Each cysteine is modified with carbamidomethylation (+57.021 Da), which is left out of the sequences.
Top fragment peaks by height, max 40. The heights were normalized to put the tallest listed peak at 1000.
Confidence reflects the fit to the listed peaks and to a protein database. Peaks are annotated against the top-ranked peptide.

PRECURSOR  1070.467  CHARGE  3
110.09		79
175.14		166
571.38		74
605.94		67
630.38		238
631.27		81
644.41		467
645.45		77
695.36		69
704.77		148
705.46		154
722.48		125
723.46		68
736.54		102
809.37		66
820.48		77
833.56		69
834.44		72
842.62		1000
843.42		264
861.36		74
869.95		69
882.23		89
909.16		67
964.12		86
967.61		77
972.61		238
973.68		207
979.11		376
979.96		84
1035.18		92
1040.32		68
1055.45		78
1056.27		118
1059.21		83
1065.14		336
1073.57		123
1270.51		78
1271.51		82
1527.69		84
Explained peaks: {"b15^2": 842.62, "b11^2": 644.41, "y26^3": 979.11, "y7": 972.61, "y1": 175.14, "y8": 1073.57, "b13^2": 736.54, "imm. H": 110.09, "y8-H2O": 1055.45, "b11-NH3": 1270.51, "a6": 834.44, "y15^2": 869.95, "y5": 695.36, "y9^2": 605.94, "y6": 809.37}
Peptide: CDNCRRPGAAEPSPDGTTGHTYNQYTQR - 90%
PTMs: only the fixed ones
Chemical formula: C129H197N45O48S2
Intensity explained: 51%
Cleavages seen: 10 of 27
Species: Mus musculus
Measured neutral mass: 3208.379 Da
Residues the ladder does not order: C1-D2, N3-E11, P12-S13, P14-D15, G16-G19, Q24-Q27

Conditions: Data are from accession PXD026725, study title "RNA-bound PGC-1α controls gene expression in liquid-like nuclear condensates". The material is from Mus musculus. The proteins underwent trypsin digestion. Fragments were measured at unit resolution, so match them within 0.5 m/z.